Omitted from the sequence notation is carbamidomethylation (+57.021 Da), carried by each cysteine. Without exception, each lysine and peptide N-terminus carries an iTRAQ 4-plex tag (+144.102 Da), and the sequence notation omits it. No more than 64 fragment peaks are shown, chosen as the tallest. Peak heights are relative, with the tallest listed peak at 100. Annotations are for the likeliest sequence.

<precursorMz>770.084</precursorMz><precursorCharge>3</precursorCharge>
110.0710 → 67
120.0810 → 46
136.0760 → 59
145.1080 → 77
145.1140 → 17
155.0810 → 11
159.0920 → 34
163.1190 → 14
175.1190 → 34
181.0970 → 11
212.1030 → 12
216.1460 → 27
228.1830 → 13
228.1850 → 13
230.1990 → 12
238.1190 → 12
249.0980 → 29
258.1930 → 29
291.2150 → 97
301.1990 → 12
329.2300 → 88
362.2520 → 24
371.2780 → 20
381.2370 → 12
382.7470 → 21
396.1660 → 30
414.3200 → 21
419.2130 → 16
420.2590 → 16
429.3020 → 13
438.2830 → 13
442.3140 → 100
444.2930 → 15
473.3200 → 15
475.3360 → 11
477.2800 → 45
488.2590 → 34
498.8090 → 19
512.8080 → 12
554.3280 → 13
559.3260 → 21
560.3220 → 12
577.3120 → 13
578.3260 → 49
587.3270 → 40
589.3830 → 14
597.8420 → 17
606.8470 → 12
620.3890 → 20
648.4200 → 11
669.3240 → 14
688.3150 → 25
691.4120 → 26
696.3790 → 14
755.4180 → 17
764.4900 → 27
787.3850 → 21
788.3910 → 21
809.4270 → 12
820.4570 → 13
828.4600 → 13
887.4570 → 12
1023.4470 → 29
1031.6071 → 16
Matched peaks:
y1 +K 291.2150
y2 +E 420.2590
y3 +G 477.2800
y4 +T 578.3260
y5 +L 691.4120
y6 +E 820.4570
b4 764.4900
b4++ 382.7470
b6++ +PY 512.8080
b8++ +TS 606.8470
b11++ +FEE 809.4270
y4-H2O 560.3220
b7-H2O++ 554.3280
b8-H2O++ 597.8420
internal-SLK 473.3200
imm. F 120.0810
imm. Y 136.0760
whole tag 145.1080
Hits: {"FSLKPYTSFEELTGEK": "99%"}
Chemical formula: C99[13C]9H166N21[15N]3O31; Calculated mass: 2307.2364 Da; Intensity explained: 35%; Protein match: Prostaglandin G/H synthase 2 (Ptgs2, Q05769); Position in protein: 456-471; Species: Mus musculus; Neutral mass: 2307.230 Da; Order taken from the database: F1-K4, P5-Y6, T7-S8, F9-E10

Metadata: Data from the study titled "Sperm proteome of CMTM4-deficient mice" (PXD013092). The sample material stems from Mus musculus. Peptides were produced with trypsin as the protease. Acquisition instrument: Q Exactive.